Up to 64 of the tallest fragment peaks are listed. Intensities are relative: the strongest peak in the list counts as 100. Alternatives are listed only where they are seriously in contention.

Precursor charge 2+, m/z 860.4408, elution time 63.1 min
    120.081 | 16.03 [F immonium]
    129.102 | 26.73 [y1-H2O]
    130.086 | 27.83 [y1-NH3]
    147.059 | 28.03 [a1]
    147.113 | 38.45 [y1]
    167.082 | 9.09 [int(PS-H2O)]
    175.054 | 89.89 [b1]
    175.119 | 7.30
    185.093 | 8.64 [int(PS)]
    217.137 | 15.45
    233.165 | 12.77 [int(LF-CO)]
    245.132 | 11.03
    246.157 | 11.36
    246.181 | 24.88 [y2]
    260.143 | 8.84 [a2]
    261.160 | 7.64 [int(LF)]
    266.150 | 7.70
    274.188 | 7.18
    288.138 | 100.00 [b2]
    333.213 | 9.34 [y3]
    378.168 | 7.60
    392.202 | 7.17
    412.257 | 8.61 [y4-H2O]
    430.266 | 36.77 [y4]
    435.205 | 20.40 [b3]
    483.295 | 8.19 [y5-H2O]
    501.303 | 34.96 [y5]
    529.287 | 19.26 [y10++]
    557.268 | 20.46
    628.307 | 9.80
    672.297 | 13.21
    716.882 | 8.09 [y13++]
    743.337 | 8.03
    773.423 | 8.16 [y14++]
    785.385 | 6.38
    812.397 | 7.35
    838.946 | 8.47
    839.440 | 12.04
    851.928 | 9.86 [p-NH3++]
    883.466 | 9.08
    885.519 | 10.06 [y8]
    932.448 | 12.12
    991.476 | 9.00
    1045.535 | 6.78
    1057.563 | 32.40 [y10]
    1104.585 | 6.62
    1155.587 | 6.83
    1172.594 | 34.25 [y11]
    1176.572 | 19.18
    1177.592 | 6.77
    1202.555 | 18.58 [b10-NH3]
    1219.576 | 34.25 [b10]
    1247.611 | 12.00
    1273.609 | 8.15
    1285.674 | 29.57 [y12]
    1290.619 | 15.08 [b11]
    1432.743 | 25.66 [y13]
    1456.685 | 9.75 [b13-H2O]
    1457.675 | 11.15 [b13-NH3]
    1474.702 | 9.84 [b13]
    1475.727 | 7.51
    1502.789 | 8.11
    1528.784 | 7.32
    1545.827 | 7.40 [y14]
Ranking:
  (+43.01)-MLFIDGDRIDAPSVK, probability 99%
Modifications: carbamylation on the N-terminus
Monoisotopic mass: 1718.8662 Da
Mass error: +0.5 ppm
Explained intensity: 74%
From protein: Xaa-Pro aminopeptidase 1 (XPNPEP1, Q9NQW7)
Species: Homo sapiens
Residues the ladder does not order: G6-D7, R8-D10

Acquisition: Species: Homo sapiens. Conditions of this sample: clinical group: histologically normal; time: adult; material: monocytes; extract: basic reversed-phase peptide fractionation; method: basic reversed-phase fractionation, LTQ Orbitrap Elite; fraction: 25. Fragmentation was carried out by HCD.